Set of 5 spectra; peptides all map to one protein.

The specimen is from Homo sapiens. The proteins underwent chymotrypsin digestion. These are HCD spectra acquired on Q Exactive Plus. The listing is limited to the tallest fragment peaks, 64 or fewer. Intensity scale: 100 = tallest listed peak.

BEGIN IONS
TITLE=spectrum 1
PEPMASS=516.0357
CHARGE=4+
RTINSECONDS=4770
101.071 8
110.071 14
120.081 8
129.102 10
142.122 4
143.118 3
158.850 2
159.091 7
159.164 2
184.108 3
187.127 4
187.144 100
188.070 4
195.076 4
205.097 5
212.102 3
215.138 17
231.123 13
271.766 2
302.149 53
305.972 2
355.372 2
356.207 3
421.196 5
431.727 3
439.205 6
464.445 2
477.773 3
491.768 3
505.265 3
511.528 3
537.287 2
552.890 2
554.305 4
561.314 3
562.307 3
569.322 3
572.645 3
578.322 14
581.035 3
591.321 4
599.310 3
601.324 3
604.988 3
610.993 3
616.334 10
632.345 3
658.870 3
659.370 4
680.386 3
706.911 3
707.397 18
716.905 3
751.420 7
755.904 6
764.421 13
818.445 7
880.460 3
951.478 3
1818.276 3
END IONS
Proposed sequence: TINPAKRITADQ[Deamidated]ALKHPW
Conf.: 90%
Assignments:
ion	m/z
y1	205.097
y2	302.149
y3	439.205
y5	680.386
y6	751.420
y7	880.460
y14^2	818.445
y15^3	578.322
y16^3	616.334
b2	215.138
y3-18	421.196
a2	187.144
precursor-18^4	511.528
internal NP-28	184.108
internal NP	212.102
imm H	110.071
imm W	159.091

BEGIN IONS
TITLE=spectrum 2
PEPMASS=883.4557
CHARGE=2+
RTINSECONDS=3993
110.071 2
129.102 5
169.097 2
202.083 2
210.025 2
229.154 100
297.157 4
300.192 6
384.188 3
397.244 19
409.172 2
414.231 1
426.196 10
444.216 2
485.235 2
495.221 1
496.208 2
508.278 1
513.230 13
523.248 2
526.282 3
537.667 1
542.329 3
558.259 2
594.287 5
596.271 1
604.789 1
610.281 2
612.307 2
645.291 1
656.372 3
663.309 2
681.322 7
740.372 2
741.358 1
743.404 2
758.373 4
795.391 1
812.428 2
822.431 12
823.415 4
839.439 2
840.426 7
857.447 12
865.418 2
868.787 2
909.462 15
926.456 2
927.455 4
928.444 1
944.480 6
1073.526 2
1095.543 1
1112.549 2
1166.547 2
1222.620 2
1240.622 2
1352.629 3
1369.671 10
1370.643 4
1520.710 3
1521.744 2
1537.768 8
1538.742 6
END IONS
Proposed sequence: SNNKNSLVSPAQEPAPL
Conf.: 99%
Assignments:
ion	m/z
y2	229.154
y3	300.192
y4	397.244
y5	526.282
y8	822.431
y9	909.462
b2	202.083
b4	444.216
b5	558.259
b6	645.291
b7	758.373
b8	857.447
b9	944.480
b11	1112.549
b12	1240.622
b13	1369.671
b15	1537.768
y5-18	508.278
b7-18	740.372
b7-17	741.358
b8-18	839.439
b8-17	840.426
b9-18	926.456
b9-17	927.455
b11-17	1095.543
b12-18	1222.620
b12-17^2	612.307
b13-17	1352.629
b15-17	1520.710
internal PA	169.097
internal PAQ	297.157
internal SPAQ	384.188
internal NSLV	414.231
internal PAQE	426.196
internal PAQEP	523.248
internal PAQEPA	594.287

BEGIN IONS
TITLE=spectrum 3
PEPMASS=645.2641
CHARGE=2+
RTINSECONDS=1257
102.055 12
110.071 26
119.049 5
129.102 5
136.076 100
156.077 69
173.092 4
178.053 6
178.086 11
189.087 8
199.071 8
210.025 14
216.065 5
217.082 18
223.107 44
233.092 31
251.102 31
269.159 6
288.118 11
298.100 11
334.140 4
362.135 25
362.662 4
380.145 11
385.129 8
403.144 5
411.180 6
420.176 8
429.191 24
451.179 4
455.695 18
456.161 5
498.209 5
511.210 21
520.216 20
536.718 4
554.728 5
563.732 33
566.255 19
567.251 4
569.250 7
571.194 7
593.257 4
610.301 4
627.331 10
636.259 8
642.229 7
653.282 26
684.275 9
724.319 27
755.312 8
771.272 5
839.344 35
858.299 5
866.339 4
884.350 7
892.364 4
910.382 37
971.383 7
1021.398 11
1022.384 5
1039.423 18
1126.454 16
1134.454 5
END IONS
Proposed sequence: YSEADASHC[Carbamidomethyl]IH
Conf.: 99%
Assignments:
ion	m/z
y1	156.077
y2	269.159
y3	429.191
y4	566.255
y5	653.282
y6	724.319
y6^2	362.662
y7	839.344
y7^2	420.176
y8	910.382
y8^2	455.695
y9	1039.423
y9^2	520.216
y10	1126.454
y10^2	563.732
b2	251.102
b3	380.145
b4	451.179
b10	1134.454
y3-18	411.180
y8-18	892.364
y9-18^2	511.210
y10-18^2	554.728
b2-18	233.092
b3-18	362.135
a2	223.107
precursor-18^2	636.259
internal SE-28	189.087
internal SE-18	199.071
internal SE	217.082
internal SEA	288.118
internal SHC[Carbamidomethyl]	385.129
internal SEAD	403.144
internal SHC[Carbamidomethyl]I	498.209
imm E	102.055
imm H	110.071
imm Y	136.076

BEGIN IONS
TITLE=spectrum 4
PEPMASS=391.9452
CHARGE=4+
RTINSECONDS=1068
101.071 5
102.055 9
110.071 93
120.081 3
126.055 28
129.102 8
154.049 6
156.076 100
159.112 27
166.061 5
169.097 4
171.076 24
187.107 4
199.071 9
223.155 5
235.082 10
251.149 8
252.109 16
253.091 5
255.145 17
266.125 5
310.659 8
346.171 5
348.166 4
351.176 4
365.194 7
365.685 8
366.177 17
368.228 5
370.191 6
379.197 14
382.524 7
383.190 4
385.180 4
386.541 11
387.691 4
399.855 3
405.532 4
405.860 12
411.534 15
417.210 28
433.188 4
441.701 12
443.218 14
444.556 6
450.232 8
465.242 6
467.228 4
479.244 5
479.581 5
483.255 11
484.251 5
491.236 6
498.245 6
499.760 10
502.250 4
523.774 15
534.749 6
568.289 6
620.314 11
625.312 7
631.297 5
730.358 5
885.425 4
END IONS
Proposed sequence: ESVNHIHQHDIVH
Conf.: 99%
Assignments:
ion	m/z
y1	156.076
y2	255.145
y3	368.228
y4	483.255
y5	620.314
y5^2	310.659
y7	885.425
y7^2	443.218
y8^2	499.760
y9^2	568.289
y9^3	379.197
y10^2	625.312
y10^3	417.210
y11^3	450.232
y12^3	479.244
b10^3	399.855
y4-18	465.242
y6-18	730.358
y6-18^2	365.685
y6-17^2	366.177
b2-18	199.071
a1	102.055
precursor-17^4	387.691
internal SV-28	159.112
internal SV-18	169.097
internal SV	187.107
internal HI-28	223.155
internal HI	251.149
internal NH	252.109
internal HD	253.091
internal HQ	266.125
internal VNH	351.176
internal NHI	365.194
internal NHIH	502.250
imm Q	101.071
imm H	110.071
y12^3 13C	479.581

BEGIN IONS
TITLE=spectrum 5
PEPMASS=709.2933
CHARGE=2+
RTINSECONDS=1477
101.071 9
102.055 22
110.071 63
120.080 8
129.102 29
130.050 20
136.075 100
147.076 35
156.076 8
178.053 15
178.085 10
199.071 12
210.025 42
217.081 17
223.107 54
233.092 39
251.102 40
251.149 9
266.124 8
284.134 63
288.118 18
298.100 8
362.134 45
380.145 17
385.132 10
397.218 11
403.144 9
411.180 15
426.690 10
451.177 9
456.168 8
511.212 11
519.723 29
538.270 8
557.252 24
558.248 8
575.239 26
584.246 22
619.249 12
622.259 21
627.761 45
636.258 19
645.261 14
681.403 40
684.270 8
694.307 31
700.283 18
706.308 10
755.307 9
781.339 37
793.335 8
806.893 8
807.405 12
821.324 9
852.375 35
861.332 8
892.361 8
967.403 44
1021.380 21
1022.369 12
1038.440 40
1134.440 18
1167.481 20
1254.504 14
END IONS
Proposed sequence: YSEADASHC[Carbamidomethyl]IHQ
Conf.: 99%
Assignments:
ion	m/z
y1	147.076
y2	284.134
y3	397.218
y4	557.252
y5	694.307
y6	781.339
y7	852.375
y7^2	426.690
y8	967.403
y9	1038.440
y9^2	519.723
y10	1167.481
y10^2	584.246
y11	1254.504
y11^2	627.761
b2	251.102
b3	380.145
b4	451.177
b8	861.332
b10	1134.440
b11^2	636.258
y1-17	130.050
y2-18	266.124
y9-17^2	511.212
y10-18^2	575.239
y11-17^2	619.249
b2-18	233.092
b3-18	362.134
a2	223.107
precursor-18^2	700.283
internal SE-18	199.071
internal SE	217.081
internal IH	251.149
internal SEA	288.118
internal SEAD	403.144
internal HC[Carbamidomethyl]I	411.180
internal ASHC[Carbamidomethyl]	456.168
imm Q	101.071
imm E	102.055
imm H	110.071
imm Y	136.075

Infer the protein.
Calcium/calmodulin-dependent protein kinase type II subunit gamma (CAMK2G, Q13555).

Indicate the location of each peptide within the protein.
YSEADASHCIH (108-118), YSEADASHCIHQ (108-119), ESVNHIHQHDIVH (122-134), TINPAKRITADQALKHPW (254-271), SNNKNSLVSPAQEPAPL (344-360).

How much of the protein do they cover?
Of the 558 residues in the protein, the peptides cover 60, or 11%.